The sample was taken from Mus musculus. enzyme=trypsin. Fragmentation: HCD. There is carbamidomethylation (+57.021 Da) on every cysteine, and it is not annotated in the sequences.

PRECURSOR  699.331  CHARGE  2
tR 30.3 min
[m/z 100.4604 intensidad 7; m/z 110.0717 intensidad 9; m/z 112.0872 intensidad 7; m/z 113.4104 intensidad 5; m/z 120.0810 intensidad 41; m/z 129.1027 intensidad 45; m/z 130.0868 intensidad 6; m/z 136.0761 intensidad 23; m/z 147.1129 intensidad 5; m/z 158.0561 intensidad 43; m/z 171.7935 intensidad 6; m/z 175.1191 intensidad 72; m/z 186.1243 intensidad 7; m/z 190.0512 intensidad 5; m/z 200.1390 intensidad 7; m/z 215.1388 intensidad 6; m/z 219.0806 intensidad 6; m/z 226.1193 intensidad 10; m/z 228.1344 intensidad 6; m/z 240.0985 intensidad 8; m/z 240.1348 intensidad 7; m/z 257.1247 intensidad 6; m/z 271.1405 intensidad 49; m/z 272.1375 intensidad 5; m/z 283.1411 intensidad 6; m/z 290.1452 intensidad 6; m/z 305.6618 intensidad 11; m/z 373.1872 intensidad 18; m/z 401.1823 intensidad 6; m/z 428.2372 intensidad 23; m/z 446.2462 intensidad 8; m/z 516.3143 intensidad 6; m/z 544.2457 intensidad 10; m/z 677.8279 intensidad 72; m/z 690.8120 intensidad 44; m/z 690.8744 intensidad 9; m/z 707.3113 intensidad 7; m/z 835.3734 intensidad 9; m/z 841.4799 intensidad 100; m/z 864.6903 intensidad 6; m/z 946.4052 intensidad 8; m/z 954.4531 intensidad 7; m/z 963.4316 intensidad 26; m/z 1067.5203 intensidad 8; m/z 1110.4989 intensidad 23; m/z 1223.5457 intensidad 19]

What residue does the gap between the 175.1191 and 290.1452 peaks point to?
Gap: 115.0261 | Match: aspartate (D) | Residue mass: 115.0269

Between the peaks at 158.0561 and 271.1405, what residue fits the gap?
Here the gap is 113.0844, a match for leucine or isoleucine (L/I) with its residue mass of 113.0841.

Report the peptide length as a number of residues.
10 amino acid residues.

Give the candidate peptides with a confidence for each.
[Carbamyl]-NLFQQYDRDR
Assignment confidence: good, 90%

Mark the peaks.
{"imm. R-NH3": 112.09, "imm. F": 120.08, "imm. Y": 136.08, "b1": 158.06, "y1": 175.12, "internal QQ": 257.12, "b2": 271.14, "y2-H2O": 272.14, "y2": 290.15, "b3-NH3": 401.18, "y3-H2O": 428.24, "y3": 446.25, "y4-NH3": 544.25, "prec-NH3++": 690.81, "y5-NH3": 707.31, "y6-NH3": 835.37, "y7-NH3": 963.43, "y8-NH3": 1110.50, "b9": 1223.55}